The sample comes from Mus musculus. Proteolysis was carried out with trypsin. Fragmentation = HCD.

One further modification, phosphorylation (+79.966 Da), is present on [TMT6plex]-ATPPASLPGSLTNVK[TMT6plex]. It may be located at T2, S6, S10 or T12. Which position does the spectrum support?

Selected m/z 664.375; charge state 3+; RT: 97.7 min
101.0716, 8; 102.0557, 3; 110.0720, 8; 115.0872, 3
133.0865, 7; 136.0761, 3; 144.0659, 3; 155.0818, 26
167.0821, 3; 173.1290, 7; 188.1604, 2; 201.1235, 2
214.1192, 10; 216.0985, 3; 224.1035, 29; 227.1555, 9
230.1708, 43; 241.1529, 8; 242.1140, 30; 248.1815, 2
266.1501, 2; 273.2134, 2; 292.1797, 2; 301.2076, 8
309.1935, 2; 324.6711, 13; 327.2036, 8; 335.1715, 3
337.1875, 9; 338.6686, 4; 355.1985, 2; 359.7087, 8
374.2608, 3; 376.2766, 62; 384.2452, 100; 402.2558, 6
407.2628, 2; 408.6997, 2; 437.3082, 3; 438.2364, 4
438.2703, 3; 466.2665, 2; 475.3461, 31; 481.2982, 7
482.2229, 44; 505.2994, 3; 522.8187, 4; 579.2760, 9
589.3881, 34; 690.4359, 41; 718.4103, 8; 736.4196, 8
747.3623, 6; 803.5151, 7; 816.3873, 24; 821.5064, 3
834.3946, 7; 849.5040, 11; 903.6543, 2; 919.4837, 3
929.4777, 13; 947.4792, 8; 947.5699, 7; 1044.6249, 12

T2, not S6, is consistent with b2 at 482.2229, b3 at 579.2760 and b5 at 747.3623. A fit to b2 at 482.2229, b3 at 579.2760 and y8 at 1044.6249 is obtained with T2 and not with S10. Ion evidence (b2 at 482.2229, y4 at 690.4359 and y8 at 1044.6249) fits T2, not T12. So it is T2: [TMT6plex]-AT[Phospho]PPASLPGSLTNVK[TMT6plex].

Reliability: 99%
Annotation:
* 155.08 = PG internal
* 173.13 = SL-CO internal
* 201.12 = SL internal
* 214.12 = NV internal
* 216.10 = TN internal
* 224.10 = PGS-H2O internal
* 230.17 = tag ion
* 242.11 = PGS internal
* 266.15 = PPA internal
* 273.21 = a1
* 301.21 = b1
* 355.20 = SLPG internal
* 376.28 = y1
* 384.25 = b2-H3PO4
* 466.27 = PPASL internal
* 475.35 = y2
* 481.30 = b3-H3PO4
* 482.22 = b2
* 522.82 = y8^2+
* 579.28 = b3
* 589.39 = y3
* 690.44 = y4
* 736.42 = b6-H3PO4
* 747.36 = b5
* 803.52 = y5
* 816.39 = b6-H2O
* 834.39 = b6
* 849.50 = b7-H3PO4
* 919.48 = a7
* 929.48 = b7-H2O
* 947.48 = b7
* 947.57 = y7
* 1044.62 = y8